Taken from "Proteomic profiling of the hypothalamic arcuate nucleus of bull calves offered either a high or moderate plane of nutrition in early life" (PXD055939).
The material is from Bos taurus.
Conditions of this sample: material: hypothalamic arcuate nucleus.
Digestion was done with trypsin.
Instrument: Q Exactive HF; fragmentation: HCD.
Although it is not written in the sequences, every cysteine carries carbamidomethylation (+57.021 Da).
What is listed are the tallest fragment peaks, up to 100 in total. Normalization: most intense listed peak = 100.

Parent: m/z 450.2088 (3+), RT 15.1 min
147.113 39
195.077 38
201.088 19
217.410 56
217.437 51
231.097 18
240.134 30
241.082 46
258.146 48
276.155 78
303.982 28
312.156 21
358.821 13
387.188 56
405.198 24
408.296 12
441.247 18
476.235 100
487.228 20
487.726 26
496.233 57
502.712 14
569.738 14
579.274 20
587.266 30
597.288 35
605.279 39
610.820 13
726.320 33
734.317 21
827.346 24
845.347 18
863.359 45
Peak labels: 147.113 = y1+ +K, 276.155 = y2+ +E, 405.198 = y3+ +E, 476.235 = y4+ +A, 605.279 = y5+ +E, 734.317 = y6+ +E, 863.359 = y7+ +E, 496.233 = y8++ +K, 258.146 = y2-H2O+, 387.188 = y3-H2O+, 587.266 = y5-H2O+, 845.347 = y7-H2O+, 487.228 = y8-H2O++, 241.082 = b2-H2O+, 597.288 = b5-H2O+, 231.097 = a2+, 201.088 = internal EA
Call: EEVKEEEAEEK
Chance of being right: 99%
Modifications: none | Molecular formula: C55H89N13O26 | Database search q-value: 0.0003 | Taxon: Bos taurus | Residues whose order the peaks leave open: E1-V3